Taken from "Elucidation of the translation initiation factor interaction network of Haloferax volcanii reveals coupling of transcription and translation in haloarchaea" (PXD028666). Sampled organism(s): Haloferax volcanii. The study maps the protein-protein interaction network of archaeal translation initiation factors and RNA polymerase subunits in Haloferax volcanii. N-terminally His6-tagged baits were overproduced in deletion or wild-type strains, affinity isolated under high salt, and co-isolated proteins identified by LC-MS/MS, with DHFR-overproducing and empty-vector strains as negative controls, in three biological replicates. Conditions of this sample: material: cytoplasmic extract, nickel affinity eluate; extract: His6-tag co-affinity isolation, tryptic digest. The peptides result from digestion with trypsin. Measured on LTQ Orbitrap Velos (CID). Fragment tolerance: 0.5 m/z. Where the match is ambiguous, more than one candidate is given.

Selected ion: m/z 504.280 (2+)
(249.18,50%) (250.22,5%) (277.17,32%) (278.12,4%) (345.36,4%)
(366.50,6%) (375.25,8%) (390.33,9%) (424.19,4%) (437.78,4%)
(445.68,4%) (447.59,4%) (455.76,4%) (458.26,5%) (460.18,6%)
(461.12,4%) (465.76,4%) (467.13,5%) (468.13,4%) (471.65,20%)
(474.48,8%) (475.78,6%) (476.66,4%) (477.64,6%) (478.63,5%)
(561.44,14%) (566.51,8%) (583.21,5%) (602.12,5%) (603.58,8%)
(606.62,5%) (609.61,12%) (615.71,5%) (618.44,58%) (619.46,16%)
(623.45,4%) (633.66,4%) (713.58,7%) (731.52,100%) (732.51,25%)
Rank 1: YLIGSVAER
Confidence: leaning
Close rivals: YLLGSVAER (doubtful)
Leucine and isoleucine cannot be told apart here.
Observed mass: 1006.545 Da
Peaks accounted for (best match):
731.52 y7
618.44 y6
249.18 a2
277.17 b2
732.51 y7 M+1
619.46 y6 M+1
561.44 y5
390.33 b3
375.25 y3
713.58 y7-H2O